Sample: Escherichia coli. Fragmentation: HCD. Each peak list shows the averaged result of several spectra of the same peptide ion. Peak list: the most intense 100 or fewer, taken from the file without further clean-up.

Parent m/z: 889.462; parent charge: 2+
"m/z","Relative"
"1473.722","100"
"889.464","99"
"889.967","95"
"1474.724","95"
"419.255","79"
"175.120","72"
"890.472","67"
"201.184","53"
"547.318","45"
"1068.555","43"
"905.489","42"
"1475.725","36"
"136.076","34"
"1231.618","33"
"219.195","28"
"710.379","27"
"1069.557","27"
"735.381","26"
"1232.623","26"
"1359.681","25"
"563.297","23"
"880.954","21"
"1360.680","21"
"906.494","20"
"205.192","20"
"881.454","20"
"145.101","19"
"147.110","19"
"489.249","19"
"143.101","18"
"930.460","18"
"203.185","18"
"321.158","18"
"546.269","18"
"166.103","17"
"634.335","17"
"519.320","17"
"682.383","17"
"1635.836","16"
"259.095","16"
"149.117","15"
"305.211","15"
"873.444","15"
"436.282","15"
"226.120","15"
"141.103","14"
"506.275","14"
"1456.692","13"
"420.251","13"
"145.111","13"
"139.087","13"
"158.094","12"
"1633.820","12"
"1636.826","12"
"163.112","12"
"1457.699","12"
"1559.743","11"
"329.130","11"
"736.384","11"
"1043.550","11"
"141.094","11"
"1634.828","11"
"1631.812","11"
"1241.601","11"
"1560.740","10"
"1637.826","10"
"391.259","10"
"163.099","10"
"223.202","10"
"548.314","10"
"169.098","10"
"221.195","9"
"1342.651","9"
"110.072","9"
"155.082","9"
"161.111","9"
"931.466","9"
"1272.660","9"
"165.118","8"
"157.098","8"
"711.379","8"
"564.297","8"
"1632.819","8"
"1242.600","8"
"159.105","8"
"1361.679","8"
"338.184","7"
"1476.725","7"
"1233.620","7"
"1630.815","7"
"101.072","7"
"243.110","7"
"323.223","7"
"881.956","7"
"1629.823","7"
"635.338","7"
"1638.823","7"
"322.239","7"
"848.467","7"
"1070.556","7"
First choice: [+304.2054]-NQYYGITAGPAYR, 99%
PTMs: an iTRAQ 8-plex tag on the N-terminus
Molecular formula: C74[13C]7H120N21[15N]O23
Calculated mass: 1776.9102 Da
Intensity explained: 61%
Order not shown by the fragments: P10-A11
Peak identities:
y1	175.120
y2	338.184
y4	506.275
y5	563.297
y6	634.335
y7	735.381
y8	848.467
y9	905.489
y10	1068.555
y11	1231.618
y12	1359.681
b1	419.255
b2	547.318
b3	710.379
b4	873.444
b5	930.460
b6	1043.550
b9	1272.660
y1-NH3	158.094
y2-NH3	321.158
y4-NH3	489.249
y5-NH3	546.269
y12-NH3	1342.651
a1	391.259
a2	519.320
a3	682.383
prec-NH3++	880.954
prec++	889.464
internal PA-CO	141.103
internal GP	155.082
internal PA	169.098
internal AGP	226.120
imm(Q)	101.072
imm(Y)	136.076
tag ion	305.211
b1 iso1	420.251
b2 iso1	548.314
y5 iso1	564.297
y6 iso1	635.338
b3 iso1	711.379
y7 iso1	736.384
prec-NH3++ iso1	881.454
prec-NH3++ iso2	881.956
prec++ iso1	889.967
prec++ iso2	890.472
y9 iso1	906.494
b5 iso1	931.466
y10 iso1	1069.557
y10 iso2	1070.556
y11 iso1	1232.623
y11 iso2	1233.620
y12 iso1	1360.680
y12 iso2	1361.679